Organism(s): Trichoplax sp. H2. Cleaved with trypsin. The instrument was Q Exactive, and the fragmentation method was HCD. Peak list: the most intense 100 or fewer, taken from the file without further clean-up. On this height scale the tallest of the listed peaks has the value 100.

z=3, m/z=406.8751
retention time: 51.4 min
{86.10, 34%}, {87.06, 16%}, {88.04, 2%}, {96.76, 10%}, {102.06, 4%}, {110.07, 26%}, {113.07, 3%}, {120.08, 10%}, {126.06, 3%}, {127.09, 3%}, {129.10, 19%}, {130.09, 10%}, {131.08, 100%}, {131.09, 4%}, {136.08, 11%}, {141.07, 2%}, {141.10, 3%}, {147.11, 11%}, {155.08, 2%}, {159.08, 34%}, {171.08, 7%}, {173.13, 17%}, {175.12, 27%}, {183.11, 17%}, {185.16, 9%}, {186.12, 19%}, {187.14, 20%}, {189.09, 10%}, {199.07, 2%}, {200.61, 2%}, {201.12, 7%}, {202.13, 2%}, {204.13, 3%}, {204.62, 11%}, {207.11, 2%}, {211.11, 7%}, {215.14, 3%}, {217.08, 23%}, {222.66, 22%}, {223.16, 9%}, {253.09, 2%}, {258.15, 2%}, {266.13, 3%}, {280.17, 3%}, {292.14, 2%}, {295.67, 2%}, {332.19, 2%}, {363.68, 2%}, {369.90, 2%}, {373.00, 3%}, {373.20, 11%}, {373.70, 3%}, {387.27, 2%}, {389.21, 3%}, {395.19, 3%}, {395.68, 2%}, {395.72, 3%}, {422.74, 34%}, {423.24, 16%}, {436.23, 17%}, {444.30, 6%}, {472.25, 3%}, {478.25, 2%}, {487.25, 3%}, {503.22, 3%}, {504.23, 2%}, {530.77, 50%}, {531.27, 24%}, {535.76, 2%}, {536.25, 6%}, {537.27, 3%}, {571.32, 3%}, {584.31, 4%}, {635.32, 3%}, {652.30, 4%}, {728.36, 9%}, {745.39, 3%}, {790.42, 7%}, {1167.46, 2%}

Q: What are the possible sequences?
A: SASEVGEDLRR
Probability correct: 99%
Runners-up: none

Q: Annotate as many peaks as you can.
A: 86.10 -> L/I immonium; 88.04 -> D immonium; 102.06 -> E immonium; 131.08 -> a2; 141.07 -> b2-18; 159.08 -> b2; 175.12 -> y1; 189.09 -> int SE-28; 199.07 -> int SE-18; 217.08 -> int SE; 222.66 -> y3^2; 223.16 -> y3^2 M+1; 280.17 -> y4^2; 373.20 -> y6^2; 373.70 -> y6^2 M+1; 422.74 -> y7^2; 423.24 -> y7^2 M+1; 444.30 -> y3; 478.25 -> y8-18^2; 487.25 -> y8^2; 530.77 -> y9^2; 531.27 -> y9^2 M+1; 728.36 -> y6-17; 745.39 -> y6

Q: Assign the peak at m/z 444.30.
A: Peak m/z 444.30 -> y3: the last 3 residues (LRR), charge 1+.

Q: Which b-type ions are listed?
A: b2.

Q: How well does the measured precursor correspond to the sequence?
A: The calculated m/z equals 406.8740; accordingly, the error equals +2.8 ppm.

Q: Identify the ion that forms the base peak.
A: The m/z 131.08 peak is a2, meaning the first 2 residues (SA), charge 1+, minus CO.